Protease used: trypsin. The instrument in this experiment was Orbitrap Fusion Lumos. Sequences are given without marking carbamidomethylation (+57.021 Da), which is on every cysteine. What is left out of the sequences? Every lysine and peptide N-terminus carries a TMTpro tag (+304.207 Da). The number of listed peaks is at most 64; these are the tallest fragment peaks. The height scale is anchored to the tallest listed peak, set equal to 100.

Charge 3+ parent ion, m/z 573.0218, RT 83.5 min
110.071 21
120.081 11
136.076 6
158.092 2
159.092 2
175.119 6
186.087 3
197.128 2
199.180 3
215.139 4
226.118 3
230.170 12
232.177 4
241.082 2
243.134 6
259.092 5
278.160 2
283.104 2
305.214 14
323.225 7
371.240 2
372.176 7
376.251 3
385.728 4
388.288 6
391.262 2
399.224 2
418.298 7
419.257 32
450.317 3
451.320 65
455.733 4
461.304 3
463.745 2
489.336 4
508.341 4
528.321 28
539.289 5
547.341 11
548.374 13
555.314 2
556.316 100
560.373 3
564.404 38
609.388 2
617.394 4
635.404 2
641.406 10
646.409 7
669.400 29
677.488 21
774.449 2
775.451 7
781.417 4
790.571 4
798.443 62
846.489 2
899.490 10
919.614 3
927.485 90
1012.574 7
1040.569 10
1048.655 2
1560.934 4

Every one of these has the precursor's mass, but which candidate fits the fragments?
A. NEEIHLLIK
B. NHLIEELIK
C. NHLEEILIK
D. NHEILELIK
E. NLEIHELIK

NHLEEILIK, labeled C.

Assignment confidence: 0.99
Explained peaks: 451.320 -> y1+, 564.404 -> y2+, 677.488 -> y3+, 790.571 -> y4+, 919.614 -> y5+, 1048.655 -> y6+, 419.257 -> b1+, 556.316 -> b2+, 669.400 -> b3+, 798.443 -> b4+, 927.485 -> b5+, 1040.569 -> b6+, 539.289 -> b2-NH3+, 781.417 -> b4-NH3+, 455.733 -> b5-NH3++, 391.262 -> a1+, 528.321 -> a2+, 641.406 -> a3+, 899.490 -> a5+, 1012.574 -> a6+, 215.139 -> int LE-CO, 241.082 -> int EE-H2O, 243.134 -> int LE, 259.092 -> int EE, 372.176 -> int LEE, 110.071 -> H immonium, 305.214 -> whole tag